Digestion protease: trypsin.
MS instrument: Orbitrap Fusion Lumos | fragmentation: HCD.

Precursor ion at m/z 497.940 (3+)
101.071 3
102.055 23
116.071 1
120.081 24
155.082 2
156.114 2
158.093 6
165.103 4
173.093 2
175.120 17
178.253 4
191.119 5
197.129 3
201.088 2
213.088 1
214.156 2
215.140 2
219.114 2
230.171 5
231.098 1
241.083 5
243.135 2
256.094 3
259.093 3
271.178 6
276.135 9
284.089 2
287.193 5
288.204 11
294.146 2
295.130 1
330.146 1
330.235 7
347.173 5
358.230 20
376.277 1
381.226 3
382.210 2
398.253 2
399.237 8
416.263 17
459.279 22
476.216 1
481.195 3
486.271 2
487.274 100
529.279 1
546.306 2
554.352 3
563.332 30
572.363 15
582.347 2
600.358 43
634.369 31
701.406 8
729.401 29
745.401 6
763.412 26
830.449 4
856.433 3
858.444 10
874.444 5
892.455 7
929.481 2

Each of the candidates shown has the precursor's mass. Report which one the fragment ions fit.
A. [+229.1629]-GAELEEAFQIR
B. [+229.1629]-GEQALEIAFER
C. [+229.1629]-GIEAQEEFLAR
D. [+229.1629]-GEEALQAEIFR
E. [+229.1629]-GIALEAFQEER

A, that is, [+229.1629]-GAELEEAFQIR.

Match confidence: 99%
Annotation: imm(Q) at 101.071; imm(E) at 102.055; imm(F) at 120.081; y1-NH3 at 158.093; AE-CO internal at 173.093; y1 at 175.120; AF-CO internal at 191.119; AE internal at 201.088; EL-CO internal at 215.140; AF internal at 219.114; whole tag at 230.171; EE-CO internal at 231.098; EE-H2O internal at 241.083; EL internal at 243.135; EE internal at 259.093; y2-NH3 at 271.178; FQ internal at 276.135; b1 at 287.193; y2 at 288.204; a2 at 330.235; AFQ internal at 347.173; b2 at 358.230; y6(2+) at 382.210; y3-H2O at 398.253; y3-NH3 at 399.237; y3 at 416.263; a3 at 459.279; EAFQ internal at 476.216; b3 at 487.274; y4-NH3 at 546.306; y4 at 563.332; a4 at 572.363; b4-H2O at 582.347; b4 at 600.358; y5 at 634.369; a5 at 701.406; b5 at 729.401; y6-H2O at 745.401; y6 at 763.412; a6 at 830.449; b6 at 858.444; y7-H2O at 874.444; y7 at 892.455; b7 at 929.481